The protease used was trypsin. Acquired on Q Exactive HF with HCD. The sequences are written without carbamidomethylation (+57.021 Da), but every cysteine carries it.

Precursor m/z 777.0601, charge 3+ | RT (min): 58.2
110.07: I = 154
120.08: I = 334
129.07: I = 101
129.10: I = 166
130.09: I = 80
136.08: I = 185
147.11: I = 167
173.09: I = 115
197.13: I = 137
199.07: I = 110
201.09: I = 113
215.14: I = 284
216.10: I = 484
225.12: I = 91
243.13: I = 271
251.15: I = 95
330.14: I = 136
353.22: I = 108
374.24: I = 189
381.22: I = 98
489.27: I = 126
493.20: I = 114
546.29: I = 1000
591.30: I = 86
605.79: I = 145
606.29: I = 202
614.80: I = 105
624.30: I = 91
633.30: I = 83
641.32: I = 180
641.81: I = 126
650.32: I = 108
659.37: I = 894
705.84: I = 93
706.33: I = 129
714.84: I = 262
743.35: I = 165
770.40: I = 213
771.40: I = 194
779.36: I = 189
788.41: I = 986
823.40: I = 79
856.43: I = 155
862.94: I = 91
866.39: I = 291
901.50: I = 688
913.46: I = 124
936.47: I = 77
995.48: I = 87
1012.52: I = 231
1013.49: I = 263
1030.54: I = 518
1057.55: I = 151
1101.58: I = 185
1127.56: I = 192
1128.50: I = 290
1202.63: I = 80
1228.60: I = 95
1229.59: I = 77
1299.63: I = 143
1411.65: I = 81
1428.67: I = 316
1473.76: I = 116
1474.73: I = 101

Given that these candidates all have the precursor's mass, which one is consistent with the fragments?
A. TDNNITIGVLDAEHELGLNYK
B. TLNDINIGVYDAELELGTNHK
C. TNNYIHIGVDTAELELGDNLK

C (TNNYIHIGVDTAELELGDNLK).

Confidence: 99%
Fragment assignments: 546.29 y5 | 788.41 y7 | 659.37 y6 | 901.50 y8 | 1030.54 y9 | 216.10 b2 | 1428.67 b13 | 215.14 internal EL-CO | 243.13 internal EL | 714.84 b13^2 | 1012.52 b9 | 770.40 y7-H2O | 606.29 b5 | 771.40 b14^2 | 1127.56 b10 | 374.24 y3 | 1101.58 y10 | 136.08 Imm-Y | 641.32 b12-H2O^2 | 147.11 y1 | 129.10 y1-H2O | 743.35 b6 | 856.43 b7 | 110.07 Imm-H | 1057.55 y19^2 | 605.79 b11-H2O^2 | 1299.63 b12 | 330.14 b3 | 706.33 b13-NH3^2 | 641.81 b12-NH3^2 | 489.27 y4 | 913.46 b8 | 1473.76 y14 | 173.09 internal TA | 493.20 b4 | 201.09 internal AE | 199.07 b2-NH3 | 650.32 b12^2 | 614.80 b11^2 | 1228.60 b11 | 251.15 internal IH | 705.84 b13-H2O^2 | 225.12 internal EL-H2O | 995.48 b9-NH3 | 1411.65 b13-NH3 | 1202.63 y11 | 130.09 y1-NH3